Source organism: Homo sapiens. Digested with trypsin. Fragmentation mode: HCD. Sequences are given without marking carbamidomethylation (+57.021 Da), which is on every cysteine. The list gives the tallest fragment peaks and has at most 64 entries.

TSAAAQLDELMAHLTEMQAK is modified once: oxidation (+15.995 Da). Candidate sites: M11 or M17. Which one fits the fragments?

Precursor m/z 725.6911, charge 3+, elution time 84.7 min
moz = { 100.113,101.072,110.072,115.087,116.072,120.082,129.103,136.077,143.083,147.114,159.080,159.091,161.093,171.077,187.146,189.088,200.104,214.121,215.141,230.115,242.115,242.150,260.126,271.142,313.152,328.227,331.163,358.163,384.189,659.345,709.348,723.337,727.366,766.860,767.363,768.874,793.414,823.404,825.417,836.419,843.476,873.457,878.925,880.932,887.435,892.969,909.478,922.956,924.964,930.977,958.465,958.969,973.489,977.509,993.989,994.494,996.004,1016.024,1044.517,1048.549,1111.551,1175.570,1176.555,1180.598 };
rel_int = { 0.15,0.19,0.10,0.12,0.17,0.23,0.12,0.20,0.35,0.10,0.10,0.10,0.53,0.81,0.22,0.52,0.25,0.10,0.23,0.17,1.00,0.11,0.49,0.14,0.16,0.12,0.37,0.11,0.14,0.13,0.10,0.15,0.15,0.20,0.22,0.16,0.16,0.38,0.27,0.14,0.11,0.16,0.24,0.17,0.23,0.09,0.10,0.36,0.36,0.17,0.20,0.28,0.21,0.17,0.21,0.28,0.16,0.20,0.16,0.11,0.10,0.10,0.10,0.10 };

The modification sits at M17, so the peptide is TSAAAQLDELMAHLTEM[+15.9949]QAK. y6 at 723.337, y8 at 973.489 and y9 at 1044.517 can be matched with the modification on M17, but not with it on M11.

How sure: confident
Fragment ions:
ion	m/z
y1	147.114
y6	723.337
y7	836.419
y8	973.489
y9	1044.517
y10	1175.570
y12++	709.348
y13++	766.860
y14++	823.404
y15++	887.435
y16++	922.956
y17++	958.465
y18++	993.989
b2	189.088
b3	260.126
b4	331.163
y1-H2O	129.103
y8-CH4SO	909.478
y15-NH3++	878.925
b2-H2O	171.077
b3-H2O	242.115
b4-H2O	313.152
b5-H2O	384.189
b15-NH3++	768.874
a2	161.093
AA-CO internal	115.087
AA internal	143.083
LT-CO internal	187.146
AQ internal	200.104
AAA internal	214.121
LT internal	215.141
SAA internal	230.115
QL internal	242.150
AAQ internal	271.142
LDE internal	358.163
immonium Q	101.072
immonium H	110.072
y13++ isotope	767.363
y17++ isotope	958.969
y18++ isotope	994.494